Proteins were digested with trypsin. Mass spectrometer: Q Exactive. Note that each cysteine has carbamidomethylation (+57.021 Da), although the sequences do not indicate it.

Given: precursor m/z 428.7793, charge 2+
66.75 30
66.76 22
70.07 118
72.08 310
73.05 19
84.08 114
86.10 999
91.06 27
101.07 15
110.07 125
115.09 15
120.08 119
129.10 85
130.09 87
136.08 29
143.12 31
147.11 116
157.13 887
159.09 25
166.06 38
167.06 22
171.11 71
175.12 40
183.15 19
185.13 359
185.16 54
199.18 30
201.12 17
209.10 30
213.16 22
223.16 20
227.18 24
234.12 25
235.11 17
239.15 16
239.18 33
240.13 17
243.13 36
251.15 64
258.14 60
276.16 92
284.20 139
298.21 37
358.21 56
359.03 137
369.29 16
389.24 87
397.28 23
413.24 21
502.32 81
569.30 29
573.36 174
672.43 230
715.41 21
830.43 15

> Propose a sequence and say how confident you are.
ALVALLEK (99%)

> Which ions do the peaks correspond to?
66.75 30 none
66.76 22 none
70.07 118 none
72.08 310 immonium V
73.05 19 none
84.08 114 immonium K-NH3
86.10 999 immonium L/I
91.06 27 none
101.07 15 none
110.07 125 none
115.09 15 none
120.08 119 none
129.10 85 y1-H2O
130.09 87 y1-NH3
136.08 29 none
143.12 31 VA-CO internal
147.11 116 y1
157.13 887 a2
159.09 25 none
166.06 38 none
167.06 22 none
171.11 71 VA internal
175.12 40 none
183.15 19 none
185.13 359 b2
185.16 54 LV-CO internal
199.18 30 LL-CO internal
201.12 17 none
209.10 30 none
213.16 22 LV internal
223.16 20 none
227.18 24 LL internal
234.12 25 none
235.11 17 none
239.15 16 none
239.18 33 none
240.13 17 none
243.13 36 LE internal
251.15 64 none
258.14 60 y2-H2O
276.16 92 y2
284.20 139 b3
298.21 37 ALL internal
358.21 56 none
359.03 137 none
369.29 16 none
389.24 87 y3
397.28 23 LVAL internal
413.24 21 none
502.32 81 y4
569.30 29 none
573.36 174 y5
672.43 230 y6
715.41 21 none
830.43 15 none